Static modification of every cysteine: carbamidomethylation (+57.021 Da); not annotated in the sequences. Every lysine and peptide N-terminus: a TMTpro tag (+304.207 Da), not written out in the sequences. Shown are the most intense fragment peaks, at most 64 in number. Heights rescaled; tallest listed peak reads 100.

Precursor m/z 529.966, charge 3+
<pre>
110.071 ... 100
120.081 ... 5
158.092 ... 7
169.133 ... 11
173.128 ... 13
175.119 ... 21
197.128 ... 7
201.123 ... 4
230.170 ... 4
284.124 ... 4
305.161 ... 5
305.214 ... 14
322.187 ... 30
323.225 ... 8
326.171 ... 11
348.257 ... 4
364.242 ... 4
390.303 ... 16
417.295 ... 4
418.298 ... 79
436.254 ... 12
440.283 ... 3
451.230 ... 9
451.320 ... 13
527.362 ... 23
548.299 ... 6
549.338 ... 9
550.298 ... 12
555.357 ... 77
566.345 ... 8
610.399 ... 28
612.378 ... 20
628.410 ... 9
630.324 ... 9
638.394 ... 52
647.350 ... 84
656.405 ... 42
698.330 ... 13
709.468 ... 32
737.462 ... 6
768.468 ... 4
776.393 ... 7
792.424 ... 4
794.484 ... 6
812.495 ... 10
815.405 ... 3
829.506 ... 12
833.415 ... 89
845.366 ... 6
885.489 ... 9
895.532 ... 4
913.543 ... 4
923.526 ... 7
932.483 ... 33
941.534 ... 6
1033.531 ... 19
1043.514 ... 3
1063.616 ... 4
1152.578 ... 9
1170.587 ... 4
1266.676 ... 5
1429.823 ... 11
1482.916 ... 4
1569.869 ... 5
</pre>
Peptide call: LHTVGEPVEFR
Conf.: 99%
Lower-ranked matches: nothing close
Mods: only the fixed ones
Calculated monoisotopic mass: 1586.8741 Da
Share of listed intensity explained: 78%
Backbone bonds with an ion: 10 of 10
Protein's organism: Rattus norvegicus
Observed mass: 1586.876 Da
Order not fixed by the main ion series: none
Peak identities: y1 (175.12), y2 (322.19), y3 (451.23), y4 (550.30), y5 (647.35), y6 (776.39), y7 (833.42), y8 (932.48), y9 (1033.53), y10 (1170.59), b1 (418.30), b2 (555.36), b3 (656.41), b5 (812.50), b6 (941.53), y1-NH3 (158.09), y2-NH3 (305.16), y5-NH3 (630.32), y7-H2O (815.41), y10-H2O (1152.58), b3-H2O (638.39), b4-H2O (737.46), b5-H2O (794.48), b6-H2O (923.53), a1 (390.30), a2 (527.36), a3 (628.41), a6 (913.54), int. PV-CO (169.13), int. TV-CO (173.13), int. PV (197.13), int. TV (201.12), int. GEP (284.12), int. EPV (326.17), immonium H (110.07), immonium F (120.08), tag ion (305.21)

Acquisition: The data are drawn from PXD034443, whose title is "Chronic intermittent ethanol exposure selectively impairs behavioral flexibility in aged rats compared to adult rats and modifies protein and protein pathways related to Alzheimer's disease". The analysed material came from Rattus norvegicus. Sample conditions: material: hippocampus; time: aged (70 weeks old at start); tmt mix: ethanol gavage and water gavage rats; fraction: 24. The protein sample was treated with trypsin for digestion. Acquisition was done on Q Exactive HF.